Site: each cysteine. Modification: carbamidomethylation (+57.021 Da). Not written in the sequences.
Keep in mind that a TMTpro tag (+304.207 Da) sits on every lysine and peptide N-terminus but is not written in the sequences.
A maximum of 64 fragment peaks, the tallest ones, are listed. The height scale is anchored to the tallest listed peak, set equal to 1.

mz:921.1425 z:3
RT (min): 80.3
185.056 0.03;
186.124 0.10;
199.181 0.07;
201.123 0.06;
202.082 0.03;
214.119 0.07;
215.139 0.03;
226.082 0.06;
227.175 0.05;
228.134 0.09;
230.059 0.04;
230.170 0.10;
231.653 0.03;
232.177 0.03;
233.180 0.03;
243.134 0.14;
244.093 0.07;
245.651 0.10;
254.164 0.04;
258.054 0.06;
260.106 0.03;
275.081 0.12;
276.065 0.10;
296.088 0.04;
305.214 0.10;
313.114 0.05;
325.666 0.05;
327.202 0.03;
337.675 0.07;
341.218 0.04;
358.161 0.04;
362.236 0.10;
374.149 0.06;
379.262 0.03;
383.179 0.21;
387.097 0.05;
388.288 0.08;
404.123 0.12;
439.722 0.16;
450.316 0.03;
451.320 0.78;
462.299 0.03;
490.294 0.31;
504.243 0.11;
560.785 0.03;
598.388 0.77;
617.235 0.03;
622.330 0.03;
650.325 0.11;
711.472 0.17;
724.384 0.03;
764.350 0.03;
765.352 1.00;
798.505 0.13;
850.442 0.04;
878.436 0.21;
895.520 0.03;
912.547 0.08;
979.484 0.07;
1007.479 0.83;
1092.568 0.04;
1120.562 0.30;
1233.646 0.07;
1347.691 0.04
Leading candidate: GQCDLELINVCNENSLFK
Probability: 99%
Molecular formula: C106[13C]14H195N27[15N]4O38S2 | Monoisotopic mass: 2760.4072 Da | Share of listed intensity explained: 82% | Cleavages seen: 14 of 17 | From protein: Clathrin heavy chain 1 (Cltc, P11442) | Neutral mass: 2760.406 Da | Residues the ladder does not order: V10-E13
Fragment matches: NV-CO internal at 186.124, LI-CO internal at 199.181, SL internal at 201.123, NS internal at 202.082, NV internal at 214.119, LE-CO internal at 215.139, NE-H2O internal at 226.082, LI internal at 227.175, IN internal at 228.134, LE internal at 243.134, NE internal at 244.093, VC internal at 260.106, CN internal at 275.081, CD internal at 276.065, tag ion at 305.214, INV internal at 327.202, LIN internal at 341.218, DLE internal at 358.161, b1 at 362.236, NVC internal at 374.149, QCD internal at 404.123, y1 at 451.320, a2 at 462.299, b2 at 490.294, y2 at 598.388, a3 at 622.330, b3 at 650.325, y3 at 711.472, b4 at 765.352, y4 at 798.505, a5 at 850.442, b5 at 878.436, y5-NH3 at 895.520, y5 at 912.547, a6 at 979.484, b6 at 1007.479, a7 at 1092.568, b7 at 1120.562, b8 at 1233.646, b9 at 1347.691

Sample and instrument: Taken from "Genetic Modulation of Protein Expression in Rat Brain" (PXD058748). The sample material stems from Rattus norvegicus. Sample conditions: material: whole brain. Enzymatic digestion was performed using trypsin. The instrument was Orbitrap Fusion, and the fragmentation method was HCD.